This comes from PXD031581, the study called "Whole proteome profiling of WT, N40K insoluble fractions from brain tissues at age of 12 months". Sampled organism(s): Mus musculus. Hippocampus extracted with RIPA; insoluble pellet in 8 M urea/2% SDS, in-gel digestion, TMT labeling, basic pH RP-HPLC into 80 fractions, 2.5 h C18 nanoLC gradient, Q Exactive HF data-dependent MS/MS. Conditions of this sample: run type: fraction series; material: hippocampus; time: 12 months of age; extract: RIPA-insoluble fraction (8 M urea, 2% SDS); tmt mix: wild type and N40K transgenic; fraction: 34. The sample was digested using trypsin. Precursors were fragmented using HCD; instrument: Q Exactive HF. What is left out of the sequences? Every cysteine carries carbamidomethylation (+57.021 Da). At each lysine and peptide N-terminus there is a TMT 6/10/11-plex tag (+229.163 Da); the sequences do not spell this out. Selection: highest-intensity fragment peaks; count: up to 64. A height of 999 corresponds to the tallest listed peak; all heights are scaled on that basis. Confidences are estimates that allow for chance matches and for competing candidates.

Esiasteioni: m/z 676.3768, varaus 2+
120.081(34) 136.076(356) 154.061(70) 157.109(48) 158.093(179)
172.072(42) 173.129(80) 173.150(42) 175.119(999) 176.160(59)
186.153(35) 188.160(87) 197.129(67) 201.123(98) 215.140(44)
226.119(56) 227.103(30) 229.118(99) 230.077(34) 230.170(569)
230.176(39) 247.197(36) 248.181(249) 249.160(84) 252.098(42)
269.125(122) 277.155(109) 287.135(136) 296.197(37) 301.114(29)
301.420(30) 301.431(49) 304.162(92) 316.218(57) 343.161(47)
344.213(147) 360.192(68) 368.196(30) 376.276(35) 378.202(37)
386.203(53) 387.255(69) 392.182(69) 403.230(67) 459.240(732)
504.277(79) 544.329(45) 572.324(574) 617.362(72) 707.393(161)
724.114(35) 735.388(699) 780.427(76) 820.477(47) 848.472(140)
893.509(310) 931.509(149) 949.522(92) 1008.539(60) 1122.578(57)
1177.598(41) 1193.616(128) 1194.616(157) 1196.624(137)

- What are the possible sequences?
  * NDLYITVER (99%)

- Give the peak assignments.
  imm(Y) = 136.076, y1-H2O = 157.109, y1-NH3 = 158.093, internal TV-CO = 173.129, y1 = 175.119, internal IT-H2O = 197.129, internal TV = 201.123, internal IT = 215.140, internal DL = 229.118, whole tag = 230.170, internal LY-CO = 249.160, internal LY = 277.155, y2-NH3 = 287.135, y2 = 304.162, a1 = 316.218, b1 = 344.213, internal YIT-H2O = 360.192, internal YIT = 378.202, y3-NH3 = 386.203, internal DLY = 392.182, y3 = 403.230, b2 = 459.240, y4 = 504.277, a3 = 544.329, b3 = 572.324, y5 = 617.362, a4 = 707.393, b4 = 735.388, y6 = 780.427, a5 = 820.477, b5 = 848.472, y7 = 893.509, b6-H2O = 931.509, b6 = 949.522, y8 = 1008.539

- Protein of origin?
  Dedicator of cytokinesis protein 4 (Dock4, P59764), residues 402 to 410.

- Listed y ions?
  y1, y2, y3, y4, y5, y6, y7 and y8.

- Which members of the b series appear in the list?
  b1, b2, b3, b4, b5 and b6.

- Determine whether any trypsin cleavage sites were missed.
  Missed cleavages: none.